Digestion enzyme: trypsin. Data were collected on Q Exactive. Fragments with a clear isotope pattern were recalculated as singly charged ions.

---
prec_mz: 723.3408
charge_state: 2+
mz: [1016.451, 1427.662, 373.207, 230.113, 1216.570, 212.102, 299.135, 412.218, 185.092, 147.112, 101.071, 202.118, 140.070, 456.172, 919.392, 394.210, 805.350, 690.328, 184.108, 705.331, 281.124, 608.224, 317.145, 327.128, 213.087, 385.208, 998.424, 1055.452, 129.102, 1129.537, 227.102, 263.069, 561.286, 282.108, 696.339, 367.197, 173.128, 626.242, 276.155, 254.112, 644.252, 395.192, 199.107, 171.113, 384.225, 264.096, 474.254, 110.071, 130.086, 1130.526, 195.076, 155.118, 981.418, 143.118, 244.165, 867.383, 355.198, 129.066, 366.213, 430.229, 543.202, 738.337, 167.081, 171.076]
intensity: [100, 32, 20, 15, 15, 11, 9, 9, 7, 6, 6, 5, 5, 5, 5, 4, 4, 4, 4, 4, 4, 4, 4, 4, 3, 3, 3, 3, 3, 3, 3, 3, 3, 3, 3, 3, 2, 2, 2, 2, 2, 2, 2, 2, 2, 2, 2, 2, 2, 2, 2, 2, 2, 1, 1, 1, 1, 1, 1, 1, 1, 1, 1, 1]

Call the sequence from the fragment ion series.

The neutral mass is 1444.667 Da for the 2+ precursor at m/z 723.3408.

The y ladder begins at 19.018 (water plus a proton) and is read from the C-terminus:
y1 147.112: +128.094 = K
y2 276.155: +129.043 = E
y3 373.207: +97.052 = P
y4 474.254: +101.047 = T
y5 561.286: +87.032 = S
y6 690.328: +129.042 = E
y7 805.350: +115.022 = D
y8 919.392: +114.042 = N
y9 1016.451: +97.059 = P
y10 1129.537: +113.086 = L/I
y11 1216.570: +87.033 = S
MH+ exceeds the last y ion by 229.10, corresponding to a gap that could be Q + T

b ions: N-terminus first, starting mass one proton (1.007):
b2 230.113: +229.106 = a gap that could be Q + T
b3 317.145: +87.032 = S
b4 430.229: +113.084 = L/I

That gives {229.106}SLPNDESTPEK; these steps do not settle the rest. L stands for leucine or isoleucine, which have the same mass.

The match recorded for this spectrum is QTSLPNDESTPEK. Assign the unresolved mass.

Gap 229.106 -> QT (229.106)
Peptide mass: 1444.668 Da (calculated).

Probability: 99%
Identified fragments: 101.071 a1, 129.102 y1-H2O, 130.086 y1-NH3, 147.112 y1, 171.113 int. TP-CO, 199.107 int. TP, 202.118 a2, 212.102 b2-H2O, 213.087 b2-NH3, 227.102 int. PE, 230.113 b2, 276.155 y2, 299.135 b3-H2O, 317.145 b3, 327.128 int. PND, 355.198 y3-H2O, 373.207 y3, 412.218 b4-H2O, 430.229 b4, 456.172 int. PNDE, 474.254 y4, 543.202 int. PNDES, 561.286 y5, 644.252 int. PNDEST, 690.328 y6, 738.337 b7-H2O, 805.350 y7, 867.383 b8-H2O, 919.392 y8, 1016.451 y9, 1055.452 b10-H2O, 1129.537 y10, 1216.570 y11